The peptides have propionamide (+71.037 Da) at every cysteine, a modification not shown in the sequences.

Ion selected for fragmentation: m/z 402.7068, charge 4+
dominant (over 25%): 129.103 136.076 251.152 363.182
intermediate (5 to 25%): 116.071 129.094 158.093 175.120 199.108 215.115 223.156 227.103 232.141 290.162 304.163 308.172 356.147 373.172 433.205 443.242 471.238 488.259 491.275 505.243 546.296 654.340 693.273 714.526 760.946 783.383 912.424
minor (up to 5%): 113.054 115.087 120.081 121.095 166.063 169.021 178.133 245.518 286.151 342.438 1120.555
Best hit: HLGYKPEEYKMGR
ID confidence: 0.99
Modifications: none
Formula: C72H110N20O20S
Mass error: +3.4 ppm
Bonds covered: 11 of 12
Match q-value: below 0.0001
Taxon: Homo sapiens
Precursor neutral mass: 1606.798 Da
Residues whose order the peaks leave open: H1-L2
Annotated peaks: 136.076 [immonium Y], 158.093 [y1-NH3], 175.120 [y1], 199.108 [internal PE-CO], 215.115 [y2-NH3], 223.156 [a2], 227.103 [internal PE], 232.141 [y2], 251.152 [b2], 290.162 [b3-H2O], 308.172 [b3], 356.147 [internal PEE], 363.182 [y3], 443.242 [a4], 471.238 [b4], 491.275 [y4], 505.243 [y8²⁺], 654.340 [y5], 783.383 [y6], 912.424 [y7], 1120.555 [y9-NH3]

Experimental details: Biological source: Homo sapiens. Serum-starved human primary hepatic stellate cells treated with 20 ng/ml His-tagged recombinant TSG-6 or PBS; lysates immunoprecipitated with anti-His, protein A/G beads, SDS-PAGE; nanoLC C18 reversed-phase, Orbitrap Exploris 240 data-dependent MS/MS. Sample details: material: primary hepatic stellate cells; treatment: recombinant His-tagged TSG-6; time: 2 h; extract: anti-His tag co-immunoprecipitation. The protein sample was treated with trypsin for digestion. MS/MS fragmentation: HCD.